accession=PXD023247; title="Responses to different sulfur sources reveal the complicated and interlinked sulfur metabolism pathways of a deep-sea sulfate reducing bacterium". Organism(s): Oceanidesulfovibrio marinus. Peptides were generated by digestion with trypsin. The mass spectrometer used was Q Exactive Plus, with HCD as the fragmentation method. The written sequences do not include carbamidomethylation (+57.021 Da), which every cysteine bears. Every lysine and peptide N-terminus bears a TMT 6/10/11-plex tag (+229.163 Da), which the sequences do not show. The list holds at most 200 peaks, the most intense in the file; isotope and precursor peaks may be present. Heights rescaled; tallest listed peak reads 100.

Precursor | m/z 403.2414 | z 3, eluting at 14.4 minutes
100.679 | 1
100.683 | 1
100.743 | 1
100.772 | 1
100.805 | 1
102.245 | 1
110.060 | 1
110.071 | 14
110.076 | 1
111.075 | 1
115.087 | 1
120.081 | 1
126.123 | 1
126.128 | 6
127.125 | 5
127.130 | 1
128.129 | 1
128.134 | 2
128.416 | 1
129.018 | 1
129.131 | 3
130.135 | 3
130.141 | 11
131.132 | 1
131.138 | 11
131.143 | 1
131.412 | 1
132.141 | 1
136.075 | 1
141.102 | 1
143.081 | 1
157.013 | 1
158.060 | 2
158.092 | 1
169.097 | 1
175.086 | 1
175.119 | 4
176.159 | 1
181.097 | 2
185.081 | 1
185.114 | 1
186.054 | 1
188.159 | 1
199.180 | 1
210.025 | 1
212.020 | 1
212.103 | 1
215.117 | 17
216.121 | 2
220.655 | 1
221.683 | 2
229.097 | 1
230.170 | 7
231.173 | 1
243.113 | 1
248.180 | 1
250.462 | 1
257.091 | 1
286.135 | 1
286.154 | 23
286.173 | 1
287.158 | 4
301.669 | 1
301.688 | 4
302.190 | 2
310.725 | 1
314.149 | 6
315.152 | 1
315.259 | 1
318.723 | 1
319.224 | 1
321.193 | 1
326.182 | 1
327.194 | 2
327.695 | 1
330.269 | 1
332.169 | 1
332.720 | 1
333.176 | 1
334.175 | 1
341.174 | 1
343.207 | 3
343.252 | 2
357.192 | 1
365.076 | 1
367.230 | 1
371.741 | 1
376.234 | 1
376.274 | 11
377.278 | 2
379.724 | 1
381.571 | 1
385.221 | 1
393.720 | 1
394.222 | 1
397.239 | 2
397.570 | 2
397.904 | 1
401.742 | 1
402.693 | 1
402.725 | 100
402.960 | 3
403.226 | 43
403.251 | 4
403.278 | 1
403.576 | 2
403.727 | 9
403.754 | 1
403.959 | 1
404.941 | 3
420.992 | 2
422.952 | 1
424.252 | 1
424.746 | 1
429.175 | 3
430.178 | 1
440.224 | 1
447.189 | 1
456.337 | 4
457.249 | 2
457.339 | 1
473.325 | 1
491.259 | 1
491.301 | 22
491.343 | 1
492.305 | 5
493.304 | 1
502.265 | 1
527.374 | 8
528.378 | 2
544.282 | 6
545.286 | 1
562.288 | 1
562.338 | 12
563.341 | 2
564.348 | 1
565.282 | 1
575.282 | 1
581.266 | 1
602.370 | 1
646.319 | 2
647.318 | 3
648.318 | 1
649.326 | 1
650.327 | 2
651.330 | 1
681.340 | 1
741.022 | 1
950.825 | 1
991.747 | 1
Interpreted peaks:
110.071	imm H
111.075	imm H isotope
126.123	reporter ion
126.128	reporter ion
127.125	reporter ion
127.130	reporter ion
128.129	reporter ion
128.134	reporter ion
129.131	reporter ion
130.135	reporter ion
130.141	reporter ion
131.132	reporter ion
131.138	reporter ion
131.143	reporter ion
132.141	reporter ion isotope
158.092	y1-NH3
175.119	y1
230.170	tag ion
231.173	tag ion isotope
315.259	a1
326.182	y3-NH3
332.169	y6-H2O++
332.720	b4++
341.174	y6++
343.207	y3
343.252	b1
367.230	b5-H2O++
376.234	b5++
397.239	parent-H2O+++
397.570	parent-H2O+++ isotope
397.904	parent-H2O+++ 2nd isotope
424.252	b6-H2O++
424.746	b6-NH3++
440.224	y4-NH3
456.337	b2
457.249	y4
457.339	b2 isotope
527.374	b3
528.378	b3 isotope
544.282	y5
545.286	y5 isotope
681.340	y6
Candidate: ILAHSNPAR
Assignment confidence: 99%
PTMs: only the fixed ones
Elemental formula: C50[13C]4H91N16[15N]O14
Calculated mass: 1206.7036 Da
Neutral mass: 1206.702 Da